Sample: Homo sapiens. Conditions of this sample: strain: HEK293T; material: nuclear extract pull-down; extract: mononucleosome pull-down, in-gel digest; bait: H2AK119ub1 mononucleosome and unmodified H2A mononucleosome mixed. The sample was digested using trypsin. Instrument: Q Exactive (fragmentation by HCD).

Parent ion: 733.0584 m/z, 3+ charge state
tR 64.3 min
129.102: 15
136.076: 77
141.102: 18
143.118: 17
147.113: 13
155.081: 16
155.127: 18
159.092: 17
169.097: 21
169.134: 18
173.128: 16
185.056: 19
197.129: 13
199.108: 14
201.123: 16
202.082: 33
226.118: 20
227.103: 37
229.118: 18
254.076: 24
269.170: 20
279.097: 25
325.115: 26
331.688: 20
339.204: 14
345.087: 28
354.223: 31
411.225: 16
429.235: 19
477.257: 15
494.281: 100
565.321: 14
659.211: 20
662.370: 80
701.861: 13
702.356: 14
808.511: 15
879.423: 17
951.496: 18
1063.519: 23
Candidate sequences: {"LDVTLGPVPEIGGSEAPAPQNK[+8.0142]": "strong, 90%"}
Modified residues: a heavy SILAC label on K22; Monoisotopic mass: 2196.1518 Da; Share of listed intensity explained: 43%; Backbone bonds with an ion: 9 of 21; Species: Homo sapiens; Precursor neutral mass: 2196.153 Da
Marked peaks:
m/z 155.127: y1
m/z 269.170: y2
m/z 494.281: y4
m/z 565.321: y5
m/z 662.370: y6
m/z 331.688: y6++
m/z 1063.519: y11
m/z 701.861: y14++
m/z 229.118: b2
m/z 429.235: b4
m/z 477.257: y4-NH3
m/z 411.225: b4-H2O
m/z 201.123: a2
m/z 202.082: GGS internal
m/z 702.356: y14++ iso1